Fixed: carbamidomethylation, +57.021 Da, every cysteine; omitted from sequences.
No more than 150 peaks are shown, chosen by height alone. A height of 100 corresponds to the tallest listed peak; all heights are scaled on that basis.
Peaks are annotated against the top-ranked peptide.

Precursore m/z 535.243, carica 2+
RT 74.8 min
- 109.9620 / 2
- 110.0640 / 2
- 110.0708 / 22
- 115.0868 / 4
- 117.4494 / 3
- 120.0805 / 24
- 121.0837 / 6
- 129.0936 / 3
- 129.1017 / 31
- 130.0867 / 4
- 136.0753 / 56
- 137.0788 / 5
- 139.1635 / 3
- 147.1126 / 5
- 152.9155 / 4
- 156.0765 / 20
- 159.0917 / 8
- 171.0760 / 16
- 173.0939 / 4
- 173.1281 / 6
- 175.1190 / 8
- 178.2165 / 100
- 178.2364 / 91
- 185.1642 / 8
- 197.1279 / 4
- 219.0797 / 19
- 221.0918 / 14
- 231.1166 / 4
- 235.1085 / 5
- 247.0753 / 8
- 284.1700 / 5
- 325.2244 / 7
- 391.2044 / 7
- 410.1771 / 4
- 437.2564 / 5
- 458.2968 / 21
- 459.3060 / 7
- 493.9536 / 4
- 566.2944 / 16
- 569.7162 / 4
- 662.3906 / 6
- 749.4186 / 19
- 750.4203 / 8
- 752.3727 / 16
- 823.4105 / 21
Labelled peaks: 175.1190 is y1, 566.2944 is y4, 752.3727 is y5, 823.4105 is y6, 247.0753 is b2, 219.0797 is a2, 136.0753 is Y immonium, 159.0917 is W immonium, 137.0788 is Y immonium isotope
Proposed peptide: DMAWEVYR
Estimated probability: 99%
Next best: none close
Modified residues: none | Formula: C48H68N12O14S | Share of listed intensity explained: 25% | Cleavages seen: 4 of 7 | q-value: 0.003 | Residues the ladder does not order: D1-M2, E5-Y7

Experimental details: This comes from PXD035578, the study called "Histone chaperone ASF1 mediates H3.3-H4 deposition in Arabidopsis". Sample from Arabidopsis thaliana. Conditions of this sample: strain: Col-0; method: IP-MS, 140 min gradient, Orbitrap. Enzymatic digestion was performed using trypsin. Frag. method: HCD.